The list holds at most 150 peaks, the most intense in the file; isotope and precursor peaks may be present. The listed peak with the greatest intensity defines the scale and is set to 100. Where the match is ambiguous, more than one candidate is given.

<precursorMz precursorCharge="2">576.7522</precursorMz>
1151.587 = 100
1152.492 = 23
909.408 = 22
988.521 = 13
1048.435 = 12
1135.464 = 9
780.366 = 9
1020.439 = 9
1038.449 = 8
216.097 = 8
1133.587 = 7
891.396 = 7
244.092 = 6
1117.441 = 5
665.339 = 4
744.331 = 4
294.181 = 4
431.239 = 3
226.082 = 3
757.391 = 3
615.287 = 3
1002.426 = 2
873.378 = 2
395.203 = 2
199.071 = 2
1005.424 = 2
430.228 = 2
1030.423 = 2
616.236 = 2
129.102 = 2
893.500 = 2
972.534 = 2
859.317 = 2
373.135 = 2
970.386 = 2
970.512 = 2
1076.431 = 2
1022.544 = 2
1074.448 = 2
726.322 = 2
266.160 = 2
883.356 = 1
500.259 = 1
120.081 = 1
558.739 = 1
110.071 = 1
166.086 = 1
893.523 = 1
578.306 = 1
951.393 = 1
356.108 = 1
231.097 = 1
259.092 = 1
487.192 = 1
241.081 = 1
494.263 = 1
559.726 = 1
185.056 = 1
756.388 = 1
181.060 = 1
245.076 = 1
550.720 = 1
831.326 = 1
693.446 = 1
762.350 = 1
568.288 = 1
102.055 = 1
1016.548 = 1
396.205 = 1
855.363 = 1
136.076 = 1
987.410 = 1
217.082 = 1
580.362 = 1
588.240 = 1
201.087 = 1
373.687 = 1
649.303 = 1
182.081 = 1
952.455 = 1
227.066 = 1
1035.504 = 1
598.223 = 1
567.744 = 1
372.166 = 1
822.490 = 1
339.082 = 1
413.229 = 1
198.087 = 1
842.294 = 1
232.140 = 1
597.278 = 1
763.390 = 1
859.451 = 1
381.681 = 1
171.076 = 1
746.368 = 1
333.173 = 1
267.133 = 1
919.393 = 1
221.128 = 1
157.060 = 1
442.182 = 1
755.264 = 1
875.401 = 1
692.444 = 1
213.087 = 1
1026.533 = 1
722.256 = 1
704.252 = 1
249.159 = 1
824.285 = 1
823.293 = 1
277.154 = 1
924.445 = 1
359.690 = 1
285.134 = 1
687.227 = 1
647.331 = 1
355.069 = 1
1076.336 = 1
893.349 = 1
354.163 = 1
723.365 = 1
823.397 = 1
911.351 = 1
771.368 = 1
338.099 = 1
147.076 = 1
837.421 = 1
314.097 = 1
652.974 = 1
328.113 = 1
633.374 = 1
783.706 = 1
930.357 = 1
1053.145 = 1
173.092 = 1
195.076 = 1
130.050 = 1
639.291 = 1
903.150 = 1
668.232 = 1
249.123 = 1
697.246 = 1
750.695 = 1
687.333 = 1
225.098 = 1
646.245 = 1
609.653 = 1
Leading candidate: NEEDSFHKF 0.99
Modified residues: none; Elemental formula: C51H69N13O18; Monoisotopic mass: 1151.4884 Da; Error: +1.3 ppm; Intensity explained: 36%; Bond coverage: 7 of 8; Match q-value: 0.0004; Order not shown by the fragments: S5-F6
Fragment matches:
102.055 imm E
110.071 imm H
120.081 imm F
166.086 y(1)+
216.097 a(2)+
226.082 b(2)-H2O+
227.066 b(2)-NH3+
244.092 b(2)+
277.154 y(2)-NH3+
294.181 y(2)+
333.173 y(5)++
356.108 b(3)-NH3+
372.166 internal SFH
373.135 b(3)+
381.681 y(6)-H2O++
413.229 y(3)-H2O+
431.239 y(3)+
487.192 internal DSFH
500.259 internal SFHK
567.744 precursor-H2O++
647.331 y(5)-H2O+
665.339 y(5)+
704.252 b(6)-H2O+
722.256 b(6)+
762.350 y(6)-H2O+
780.366 y(6)+
831.326 a(7)+
842.294 b(7)-NH3+
859.317 b(7)+
891.396 y(7)-H2O+
909.408 y(7)+
970.386 b(8)-NH3+
987.410 b(8)+
1020.439 y(8)-H2O+
1038.449 y(8)+
1152.492 precursor+
Further peaks fit a co-eluting peptide: HSERHVLLY/2 at m/z 577.31, with y(1)+ 182.081, b(2)+ 225.098, b(6)+ 746.368, b(7)+ 859.451, b(8)+ 972.534, y(8)+ 1016.548

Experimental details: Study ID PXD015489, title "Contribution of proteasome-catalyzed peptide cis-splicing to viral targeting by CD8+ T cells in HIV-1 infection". Material from Homo sapiens was analysed. Conditions of this sample: strain: C8166; material: T cell line cells; treatment: HIV-1 IIIB infection; extract: HLA class I-bound peptides (W6/32 immunoprecipitation). The analysis was done without digesting the sample with a protease. Acquisition was done on Orbitrap Fusion Lumos.